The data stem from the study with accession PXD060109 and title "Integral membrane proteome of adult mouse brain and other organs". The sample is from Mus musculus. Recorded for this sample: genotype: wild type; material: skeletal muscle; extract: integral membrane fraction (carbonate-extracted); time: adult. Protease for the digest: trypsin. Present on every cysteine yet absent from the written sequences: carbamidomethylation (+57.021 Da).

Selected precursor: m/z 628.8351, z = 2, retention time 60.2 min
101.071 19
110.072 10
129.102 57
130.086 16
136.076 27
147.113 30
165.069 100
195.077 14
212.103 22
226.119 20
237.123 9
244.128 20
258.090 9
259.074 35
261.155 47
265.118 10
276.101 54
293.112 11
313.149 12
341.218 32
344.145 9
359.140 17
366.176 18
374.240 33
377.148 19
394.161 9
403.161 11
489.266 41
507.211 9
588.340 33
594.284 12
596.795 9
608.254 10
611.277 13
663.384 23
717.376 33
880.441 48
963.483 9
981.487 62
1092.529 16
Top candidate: LDHLDPPQPPK
Reliability: high, 90%
Calculated monoisotopic mass: 1255.6561 Da
Mass error: -0.3 ppm
Matched intensity: 22%
Observed mass: 1255.656 Da
Marked peaks: {"147.11": "y1", "341.22": "y3", "663.38": "y6", "366.18": "b3", "594.28": "b5", "129.10": "y1-18", "130.09": "y1-17", "101.07": "Q immonium", "110.07": "H immonium"}
Probably co-isolated: M(ox)QTYEVDLNK [z=2] - y2 261.16, b2 276.10, y3 374.24, b3 377.15, y4 489.27, y5 588.34, y6 717.38, y7 880.44, y8 981.49